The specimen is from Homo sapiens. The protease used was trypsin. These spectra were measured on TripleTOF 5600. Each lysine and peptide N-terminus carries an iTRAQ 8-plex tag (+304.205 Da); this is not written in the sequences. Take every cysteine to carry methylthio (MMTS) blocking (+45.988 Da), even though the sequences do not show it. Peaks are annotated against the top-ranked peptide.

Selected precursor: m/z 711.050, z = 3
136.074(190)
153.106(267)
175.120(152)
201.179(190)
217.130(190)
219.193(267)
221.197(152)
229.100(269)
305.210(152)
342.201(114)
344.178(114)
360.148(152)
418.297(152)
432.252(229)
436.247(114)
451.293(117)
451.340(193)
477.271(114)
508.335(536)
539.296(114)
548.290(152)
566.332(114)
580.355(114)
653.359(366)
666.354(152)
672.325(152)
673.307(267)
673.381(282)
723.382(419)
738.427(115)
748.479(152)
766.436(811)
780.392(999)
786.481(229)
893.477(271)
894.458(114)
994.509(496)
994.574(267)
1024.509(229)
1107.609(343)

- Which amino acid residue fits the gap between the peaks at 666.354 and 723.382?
  A gap of 57.028 fits glycine (G), residue mass 57.021.

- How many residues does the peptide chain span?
  Length: 17 residues.

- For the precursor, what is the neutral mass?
  A neutral mass of 2130.128 Da follows from (m/z − 1.00728) × 3.

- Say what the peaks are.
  {"y1 +R": 175.12, "y6": 666.35, "y7 +G": 723.38, "y8 +G": 780.39, "y9 +L": 893.48, "y10 +M": 1024.51, "b3 +SFN": 653.36, "b4 +L": 766.44, "b6 +PM": 994.51, "b7 +L": 1107.61, "int. PM": 229.10, "immonium Y": 136.07, "whole tag": 305.21}

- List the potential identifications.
  SFNLPMLMLGGGGYTIR [0.99]

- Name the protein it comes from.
  Histone deacetylase 1 (HDAC1, Q13547), residues 290 to 306.

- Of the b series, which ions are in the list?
  b3, b4, b6 and b7.